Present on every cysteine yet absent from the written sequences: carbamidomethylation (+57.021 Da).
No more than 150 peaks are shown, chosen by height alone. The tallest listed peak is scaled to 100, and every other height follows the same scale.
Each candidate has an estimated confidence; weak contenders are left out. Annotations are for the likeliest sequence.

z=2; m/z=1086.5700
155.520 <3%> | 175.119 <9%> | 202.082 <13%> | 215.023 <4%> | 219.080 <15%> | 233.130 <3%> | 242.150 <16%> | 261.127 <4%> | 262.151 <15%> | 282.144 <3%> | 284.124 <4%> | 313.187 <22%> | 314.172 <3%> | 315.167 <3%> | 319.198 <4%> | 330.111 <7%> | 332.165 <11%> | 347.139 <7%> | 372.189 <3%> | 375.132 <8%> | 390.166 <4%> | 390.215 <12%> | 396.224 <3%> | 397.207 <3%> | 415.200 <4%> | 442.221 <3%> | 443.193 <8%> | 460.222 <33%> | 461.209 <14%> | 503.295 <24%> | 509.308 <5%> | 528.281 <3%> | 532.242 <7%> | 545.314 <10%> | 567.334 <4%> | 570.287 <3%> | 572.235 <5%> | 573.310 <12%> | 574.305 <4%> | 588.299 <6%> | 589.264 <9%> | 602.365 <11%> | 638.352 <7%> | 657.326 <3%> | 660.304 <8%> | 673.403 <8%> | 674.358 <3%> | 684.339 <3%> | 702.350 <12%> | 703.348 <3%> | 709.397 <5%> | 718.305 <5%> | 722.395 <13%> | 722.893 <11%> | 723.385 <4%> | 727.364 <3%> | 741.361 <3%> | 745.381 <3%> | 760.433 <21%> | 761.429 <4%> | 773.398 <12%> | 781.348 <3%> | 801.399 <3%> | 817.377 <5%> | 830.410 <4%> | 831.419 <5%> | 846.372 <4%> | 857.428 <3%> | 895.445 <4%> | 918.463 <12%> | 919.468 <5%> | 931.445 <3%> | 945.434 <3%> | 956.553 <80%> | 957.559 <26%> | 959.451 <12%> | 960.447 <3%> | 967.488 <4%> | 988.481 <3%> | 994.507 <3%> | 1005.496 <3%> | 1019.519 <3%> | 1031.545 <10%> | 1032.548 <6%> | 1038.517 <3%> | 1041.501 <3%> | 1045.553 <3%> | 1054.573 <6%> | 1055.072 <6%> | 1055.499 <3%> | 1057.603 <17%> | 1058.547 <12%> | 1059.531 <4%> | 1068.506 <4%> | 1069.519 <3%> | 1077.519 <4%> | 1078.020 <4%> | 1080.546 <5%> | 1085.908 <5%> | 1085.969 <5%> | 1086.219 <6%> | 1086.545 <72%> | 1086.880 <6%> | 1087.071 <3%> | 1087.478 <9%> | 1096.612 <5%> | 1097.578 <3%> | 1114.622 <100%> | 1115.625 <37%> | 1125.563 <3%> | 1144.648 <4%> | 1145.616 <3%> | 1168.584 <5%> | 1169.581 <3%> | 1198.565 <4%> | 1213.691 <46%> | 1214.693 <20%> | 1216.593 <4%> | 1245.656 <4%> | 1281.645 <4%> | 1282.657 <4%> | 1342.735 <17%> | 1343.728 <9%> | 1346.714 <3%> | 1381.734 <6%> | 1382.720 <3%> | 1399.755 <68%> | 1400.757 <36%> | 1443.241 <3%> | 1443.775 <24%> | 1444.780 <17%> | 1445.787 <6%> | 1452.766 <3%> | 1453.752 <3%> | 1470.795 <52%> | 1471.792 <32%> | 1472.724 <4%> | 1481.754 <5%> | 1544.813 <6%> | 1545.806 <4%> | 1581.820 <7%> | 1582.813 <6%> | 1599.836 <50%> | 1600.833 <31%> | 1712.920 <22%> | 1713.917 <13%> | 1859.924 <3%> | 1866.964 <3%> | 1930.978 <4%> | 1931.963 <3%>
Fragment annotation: [(175.119, "y1"), (262.151, "y2"), (390.215, "y3"), (503.295, "y4"), (602.365, "y5"), (673.403, "y6"), (760.433, "y7"), (956.553, "y9"), (1057.603, "y10"), (1114.622, "y11"), (1213.691, "y12"), (1342.735, "y13"), (1399.755, "y14"), (1470.795, "y15"), (1599.836, "y16"), (1712.920, "y17"), (1930.978, "y19"), (242.150, "b2"), (313.187, "b3"), (460.222, "b4"), (573.310, "b5"), (702.350, "b6"), (830.410, "b8"), (959.451, "b9"), (1216.593, "b12"), (1096.612, "y11-H2O"), (1381.734, "y14-H2O"), (1382.720, "y14-NH3"), (1581.820, "y16-H2O"), (396.224, "b4-CH4SO"), (443.193, "b4-NH3"), (509.308, "b5-CH4SO"), (638.352, "b6-CH4SO"), (684.339, "b6-H2O"), (1041.501, "b10-NH3"), (545.314, "a5"), (674.358, "a6"), (1054.573, "parent-CH4SO++"), (219.080, "int AM[Oxidation]"), (233.130, "int M[Oxidation]I-CO"), (261.127, "int M[Oxidation]I"), (314.172, "int IEA"), (332.165, "int AM[Oxidation]I"), (347.139, "int QAM[Oxidation]"), (461.209, "int AM[Oxidation]IE"), (703.348, "b6 M+1"), (761.429, "y7 M+1"), (831.419, "b8 M+1"), (957.559, "y9 M+1"), (960.447, "b9 M+1"), (1055.072, "parent-CH4SO++ M+1"), (1115.625, "y11 M+1"), (1214.693, "y12 M+1"), (1343.728, "y13 M+1"), (1400.757, "y14 M+1"), (1471.792, "y15 M+1"), (1582.813, "y16-H2O M+1"), (1600.833, "y16 M+1"), (1713.917, "y17 M+1")]
Suggested sequence: LQAM[Oxidation]IEAGEVGTPVSAVLQSR, probability 99%
Modified residues: oxidation on M4; Elemental formula: C92H158N26O32S; Precursor error: -0.1 ppm; Cleavages seen: 18 of 20; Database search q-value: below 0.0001; Neutral mass: 2171.125 Da; Order not fixed by the main ion series: L1-Q2, P13-V14

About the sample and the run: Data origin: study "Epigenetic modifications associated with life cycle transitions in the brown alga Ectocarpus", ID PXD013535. Organism of origin: Ectocarpus siliculosus. The sample: strain: Ec32; material: histones from isolated nuclei; extract: acid-extracted histones, SDS-PAGE gel band, protease digest. The protease used was trypsin. Which instrument and fragmentation? Q Exactive HF-X and HCD.